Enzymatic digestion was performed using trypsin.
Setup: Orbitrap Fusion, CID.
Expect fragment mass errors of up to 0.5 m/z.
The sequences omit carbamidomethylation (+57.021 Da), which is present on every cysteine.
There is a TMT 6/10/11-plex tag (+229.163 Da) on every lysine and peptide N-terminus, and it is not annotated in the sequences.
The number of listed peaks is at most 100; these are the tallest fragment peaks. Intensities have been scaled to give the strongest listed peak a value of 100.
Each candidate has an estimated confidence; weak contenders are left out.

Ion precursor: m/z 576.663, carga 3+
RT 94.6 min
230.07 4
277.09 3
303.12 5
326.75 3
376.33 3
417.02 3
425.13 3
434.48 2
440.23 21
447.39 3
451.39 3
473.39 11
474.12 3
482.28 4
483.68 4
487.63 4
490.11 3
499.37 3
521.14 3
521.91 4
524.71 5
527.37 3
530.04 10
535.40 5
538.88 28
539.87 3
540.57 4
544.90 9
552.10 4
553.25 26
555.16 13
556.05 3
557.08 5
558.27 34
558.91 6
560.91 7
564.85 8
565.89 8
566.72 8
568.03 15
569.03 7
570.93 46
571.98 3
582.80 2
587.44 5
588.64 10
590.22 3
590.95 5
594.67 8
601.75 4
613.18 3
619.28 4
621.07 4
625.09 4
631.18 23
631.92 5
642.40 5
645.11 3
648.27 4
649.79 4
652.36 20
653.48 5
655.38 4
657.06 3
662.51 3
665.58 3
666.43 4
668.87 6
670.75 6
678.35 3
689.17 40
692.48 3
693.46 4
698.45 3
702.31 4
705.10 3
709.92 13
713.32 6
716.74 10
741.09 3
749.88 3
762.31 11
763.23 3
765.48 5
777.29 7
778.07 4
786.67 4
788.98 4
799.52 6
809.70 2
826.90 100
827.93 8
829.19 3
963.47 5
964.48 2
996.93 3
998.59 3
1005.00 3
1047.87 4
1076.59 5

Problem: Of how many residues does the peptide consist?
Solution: 13 residues long.

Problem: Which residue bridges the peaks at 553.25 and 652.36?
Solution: Gap 99.11: valine (V), residue mass 99.07.

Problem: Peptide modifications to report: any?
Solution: Modifications to report: none.

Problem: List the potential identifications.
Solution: AFSLNSNLVLHQR
Reliability: very strong, 99%

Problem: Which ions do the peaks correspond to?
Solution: y2 303.12 | y3 440.23 | y4 553.25 | y5 652.36 | y6 765.48 | b4 648.27 | b5 762.31 | b7 963.47 | b8 1076.59 | b8 2+ 538.88 | b7-H2O 2+ 473.39 | b8-H2O 2+ 530.04 | b9 2+ or y10-H2O 2+ 588.64 | prec-H2O 3+ 570.93 | y5 isotope 653.48 | b5 isotope 763.23 | b7 isotope 964.48

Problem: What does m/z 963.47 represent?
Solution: The peak at m/z 963.47 is the ion b7, which here means the first 7 residues (AFSLNSN), charge 1+.

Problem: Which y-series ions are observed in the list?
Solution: y2, y3, y4, y5 and y6.